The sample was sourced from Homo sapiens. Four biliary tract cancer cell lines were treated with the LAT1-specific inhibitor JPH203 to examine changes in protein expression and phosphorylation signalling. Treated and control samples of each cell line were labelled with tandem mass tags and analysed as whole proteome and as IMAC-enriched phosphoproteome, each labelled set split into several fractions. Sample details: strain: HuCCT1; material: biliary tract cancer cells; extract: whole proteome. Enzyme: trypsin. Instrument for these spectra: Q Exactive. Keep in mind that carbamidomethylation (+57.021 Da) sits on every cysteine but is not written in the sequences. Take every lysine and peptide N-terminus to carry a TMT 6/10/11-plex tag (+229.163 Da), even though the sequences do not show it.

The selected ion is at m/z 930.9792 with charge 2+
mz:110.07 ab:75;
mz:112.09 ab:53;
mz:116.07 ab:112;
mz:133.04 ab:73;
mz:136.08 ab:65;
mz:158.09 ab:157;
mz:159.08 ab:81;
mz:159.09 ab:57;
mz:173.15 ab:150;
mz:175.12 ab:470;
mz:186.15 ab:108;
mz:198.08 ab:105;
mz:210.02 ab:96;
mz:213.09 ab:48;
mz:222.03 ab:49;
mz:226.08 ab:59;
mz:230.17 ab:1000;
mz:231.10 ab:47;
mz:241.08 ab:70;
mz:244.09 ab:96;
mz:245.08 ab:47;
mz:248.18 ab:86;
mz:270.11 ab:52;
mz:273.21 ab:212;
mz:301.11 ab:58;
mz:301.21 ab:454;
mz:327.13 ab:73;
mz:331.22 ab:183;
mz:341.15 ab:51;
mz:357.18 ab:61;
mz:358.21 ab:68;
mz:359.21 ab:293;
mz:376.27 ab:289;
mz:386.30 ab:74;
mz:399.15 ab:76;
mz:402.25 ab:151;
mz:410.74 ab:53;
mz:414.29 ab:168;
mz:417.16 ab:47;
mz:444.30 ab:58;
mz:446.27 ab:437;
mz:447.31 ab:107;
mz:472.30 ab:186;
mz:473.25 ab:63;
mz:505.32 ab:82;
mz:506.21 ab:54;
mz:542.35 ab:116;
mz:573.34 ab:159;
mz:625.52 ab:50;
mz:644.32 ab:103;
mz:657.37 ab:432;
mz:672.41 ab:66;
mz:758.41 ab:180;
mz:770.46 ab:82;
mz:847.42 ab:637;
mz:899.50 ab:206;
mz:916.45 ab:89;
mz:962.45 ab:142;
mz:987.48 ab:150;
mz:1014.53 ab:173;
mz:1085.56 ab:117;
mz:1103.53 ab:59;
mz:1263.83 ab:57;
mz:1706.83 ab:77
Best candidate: ALQDLEN[Deamidated]AASGDATVR, probability 0.99
Modified residues: deamidation on N7
Formula: C74[13C]4H130N21[15N]O30
Intensity explained: 57%
Organism: Homo sapiens
Order taken from the database: A9-D12, A13-V15
Fragment ions: Imm-R-NH3 (112.09); y1-NH3 (158.09); AS internal (159.08); y1 (175.12); tag ion (230.17); QD internal (244.09); EN[Deamidated] internal (245.08); a1 (273.21); b1 (301.21); LQD internal (357.18); y3-NH3 (358.21); a2 (386.30); b2 (414.29); y4 (446.27); b3 (542.35); b4 (657.37); b5 (770.46); y9 (847.42); b6 (899.50); y10 (962.45); b7 (1014.53); b8 (1085.56)